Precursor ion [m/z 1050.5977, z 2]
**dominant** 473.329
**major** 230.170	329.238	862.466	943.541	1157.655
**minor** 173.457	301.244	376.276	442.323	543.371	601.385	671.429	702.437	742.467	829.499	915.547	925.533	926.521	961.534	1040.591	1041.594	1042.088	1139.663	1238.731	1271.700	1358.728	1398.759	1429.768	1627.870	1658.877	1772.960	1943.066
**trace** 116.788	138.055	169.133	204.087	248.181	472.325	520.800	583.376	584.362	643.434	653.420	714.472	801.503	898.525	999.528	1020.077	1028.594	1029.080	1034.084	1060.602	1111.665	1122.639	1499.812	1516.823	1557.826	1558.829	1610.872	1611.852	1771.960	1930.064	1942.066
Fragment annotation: 376.28 is y_1+, 473.33 is y_2+, 601.39 is y_3+, 702.44 is y_4+, 862.47 is y_5+, 961.53 is y_6+, 1060.60 is y_7+, 1157.66 is y_8+, 1271.70 is y_9+, 1358.73 is y_10+, 1429.77 is y_11+, 1557.83 is y_12+, 1658.88 is y_13+, 1771.96 is y_14+, 329.24 is b_1+, 442.32 is b_2+, 543.37 is b_3+, 671.43 is b_4+, 742.47 is b_5+, 829.50 is b_6+, 943.54 is b_7+, 1040.59 is b_8+, 1139.66 is b_9+, 1238.73 is b_10+, 1398.76 is b_11+, 1499.81 is b_12+, 1627.87 is b_13+, 583.38 is y_3-H2O+, 584.36 is y_3-NH3+, 653.42 is b_4-H2O+, 925.53 is b_7-H2O+, 926.52 is b_7-NH3+, 1122.64 is b_9-NH3+, 301.24 is a_1+, 643.43 is a_4+, 714.47 is a_5+, 801.50 is a_6+, 915.55 is a_7+, 1111.67 is a_9+, 1041.59 is p-H2O++, 1042.09 is p-NH3++, 230.17 is cleaved tag, 1558.83 is y_12+ 13C, 1772.96 is y_14+ 13C
Putative IDs:
1. [+229.1629]-VLTQASNPVVC[+57.0215]TQPK[+229.1629] (99%)
Modifications: a TMT 6/10/11-plex tag on the N-terminus, carbamidomethylation on C11 and a TMT 6/10/11-plex tag on K15 | Chemical formula: C86[13C]8H160N22[15N]2O27S | Monoisotopic mass: 2099.1815 Da | Precursor mass error: -0.3 ppm | Cleavages seen: 14 of 14 | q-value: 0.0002 | Measured neutral mass: 2099.181 Da

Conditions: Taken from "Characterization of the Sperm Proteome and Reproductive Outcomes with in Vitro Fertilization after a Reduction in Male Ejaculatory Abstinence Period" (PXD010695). Species sampled: Homo sapiens. Experimental condition: material: sperm from semen; clinical group: normal. The peptides come from proteins digested with trypsin. The fragmentation method was HCD, and the measurements were made on Orbitrap Fusion.